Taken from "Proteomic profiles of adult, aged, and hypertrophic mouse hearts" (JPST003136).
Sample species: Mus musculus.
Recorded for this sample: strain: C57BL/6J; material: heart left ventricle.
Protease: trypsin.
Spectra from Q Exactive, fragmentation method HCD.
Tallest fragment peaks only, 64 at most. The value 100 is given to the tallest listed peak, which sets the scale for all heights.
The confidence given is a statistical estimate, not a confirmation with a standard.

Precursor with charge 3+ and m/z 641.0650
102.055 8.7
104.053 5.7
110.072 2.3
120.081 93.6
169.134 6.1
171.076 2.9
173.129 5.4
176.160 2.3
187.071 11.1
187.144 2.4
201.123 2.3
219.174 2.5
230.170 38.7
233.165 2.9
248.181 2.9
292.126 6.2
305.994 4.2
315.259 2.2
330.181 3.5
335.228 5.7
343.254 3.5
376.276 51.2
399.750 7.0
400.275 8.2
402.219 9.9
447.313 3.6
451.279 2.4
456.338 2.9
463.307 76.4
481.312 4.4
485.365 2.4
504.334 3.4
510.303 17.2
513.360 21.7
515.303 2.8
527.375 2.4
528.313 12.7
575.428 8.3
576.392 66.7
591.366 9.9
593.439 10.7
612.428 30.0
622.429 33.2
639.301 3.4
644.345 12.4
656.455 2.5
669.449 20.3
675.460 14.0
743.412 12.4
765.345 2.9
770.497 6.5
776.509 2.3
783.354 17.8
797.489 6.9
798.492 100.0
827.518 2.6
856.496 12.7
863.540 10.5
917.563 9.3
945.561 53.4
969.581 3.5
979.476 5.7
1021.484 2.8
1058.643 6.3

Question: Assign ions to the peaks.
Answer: 376.276 [y1] | 463.307 [y2] | 576.392 [y3] | 675.460 [y4] | 776.509 [y5] | 863.540 [y6] | 400.275 [b2] | 513.360 [b3] | 612.428 [b4] | 669.449 [b5] | 798.492 [b6] | 945.561 [b7] | 1058.643 [b8] | 485.365 [a3] | 770.497 [a6] | 917.563 [a7] | 173.129 [int LS-CO] | 187.071 [int GE] | 201.123 [int LS] | 102.055 [imm(E)] | 120.081 [imm(F)] | 230.170 [intact tag]

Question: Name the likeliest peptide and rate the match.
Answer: [TMT6plex]-GLLVGEFLSTVLSK[TMT6plex] (confidence 0.99)